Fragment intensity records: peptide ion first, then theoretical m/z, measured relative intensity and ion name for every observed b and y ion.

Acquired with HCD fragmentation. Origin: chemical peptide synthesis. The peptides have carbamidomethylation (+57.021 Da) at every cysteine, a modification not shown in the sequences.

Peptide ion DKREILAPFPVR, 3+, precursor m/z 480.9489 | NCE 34
175.1190,22 [y1];
186.1237,5 [y3++];
259.6579,2 [y4++];
265.1401,2 [b4++];
274.1874,3 [y2];
308.1843,51 [y5++];
321.6821,6 [b5++];
343.7029,15 [y6++];
371.2401,87 [y3];
378.2242,6 [b6++];
400.2449,16 [y7++];
413.7427,7 [b7++];
462.2691,9 [b8++];
518.3085,25 [y4];
521.3082,1 [y9++];
529.2729,6 [b4];
535.8033,1 [b9++];
599.3588,2 [y10++];
615.3613,100 [y5];
642.3569,11 [b5];
686.3984,17 [y6];
755.4410,10 [b6];
799.4825,6 [y7];
826.4781,21 [b7];
1070.5994,1 [b9]

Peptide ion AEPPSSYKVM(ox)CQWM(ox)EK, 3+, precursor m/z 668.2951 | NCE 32
147.1128,10 [y1];
201.0870,30 [b2];
276.1554,7 [y2];
298.1397,3 [b3];
423.1908,7 [y3];
522.7010,3 [y7++];
569.2566,67 [b6];
609.2701,8 [y4];
636.2827,3 [y9++];
717.8143,4 [y10++];
732.3199,5 [b7];
737.3287,5 [y5];
761.3304,12 [y11++];
804.8464,34 [y12++];
853.3727,100 [y13++];
897.3593,9 [y6];
901.8992,36 [y14++];
1044.3948,8 [y7];
1143.4631,6 [y8];
1271.5581,3 [y9]

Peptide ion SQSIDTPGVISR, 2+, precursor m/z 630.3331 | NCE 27
175.1190,2 [y1];
216.0979,85 [b2];
262.1510,10 [y2];
303.1299,29 [b3];
314.6925,2 [y6++];
365.2163,1 [y7++];
375.2350,13 [y3];
416.2140,4 [b4];
474.3035,1 [y4];
522.7878,2 [y10++];
531.2409,5 [b5];
531.3250,4 [y5];
586.8171,1 [y11++];
628.3777,72 [y6];
632.2886,5 [b6];
729.4254,35 [y7];
844.4523,83 [y8];
885.4312,2 [b9];
957.5364,29 [y9];
998.5153,1 [b10];
1044.5684,100 [y10]

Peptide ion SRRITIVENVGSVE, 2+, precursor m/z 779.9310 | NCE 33
148.0604,34 [y1];
247.1288,26 [y2];
391.1823,9 [y4];
413.7665,8 [b7++];
478.2878,40 [b8++];
490.2508,6 [y5];
535.3093,61 [b9++];
584.8435,22 [b10++];
613.3542,53 [b11++];
656.8702,100 [b12++];
706.4044,43 [b13++];
955.5684,9 [b8];
1046.5364,7 [y10];
1069.6113,8 [b9];
1159.6205,8 [y11]

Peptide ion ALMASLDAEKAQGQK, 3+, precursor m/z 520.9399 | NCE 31
147.1128,16 [y1];
185.1284,31 [b2];
275.1714,2 [y2];
316.1689,4 [b3];
330.1954,1 [y6++];
332.1928,6 [y3];
430.2352,4 [y8++];
460.2514,6 [y4];
487.7487,9 [y9++];
531.2885,8 [y5];
544.2908,9 [y10++];
587.8068,48 [y11++];
615.3134,2 [b12++];
623.3253,75 [y12++];
659.3835,8 [y6];
688.8456,100 [y13++];
745.3876,4 [y14++];
788.4261,6 [y7];
859.4632,8 [y8];
974.4902,14 [y9];
1087.5742,3 [y10];
1174.6062,5 [y11];
1245.6433,2 [y12]

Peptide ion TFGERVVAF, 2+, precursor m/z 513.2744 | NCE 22
166.0863,39 [y1];
237.1234,43 [y2];
249.1234,37 [b2];
306.1448,2 [b3];
336.1918,2 [y3];
345.6821,2 [b6++];
389.2163,1 [y7++];
395.2163,10 [b7++];
430.7349,17 [b8++];
435.1874,1 [b4];
435.2602,1 [y4];
462.7505,6 [y8++];
591.2885,1 [b5];
591.3613,3 [y5];
690.3569,8 [b6];
720.4039,3 [y6];
777.4254,100 [y7];
789.4254,45 [b7];
860.4625,36 [b8];
924.4938,4 [y8]

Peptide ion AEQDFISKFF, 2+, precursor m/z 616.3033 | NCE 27
166.0863,63 [y1];
201.0870,65 [b2];
313.1547,56 [y2];
329.1456,25 [b3];
394.7207,3 [y6++];
441.2496,34 [y3];
444.1725,28 [b4];
460.2296,8 [b8++];
516.2635,38 [y8++];
528.2817,100 [y4];
533.7639,4 [b9++];
580.7848,3 [y9++];
591.2409,34 [b5];
641.3657,54 [y5];
704.3250,36 [b6];
788.4341,38 [y6];
791.3570,18 [b7];
903.4611,56 [y7];
919.4520,22 [b8];
1031.5197,42 [y8];
1066.5204,41 [b9];
1160.5623,2 [y9]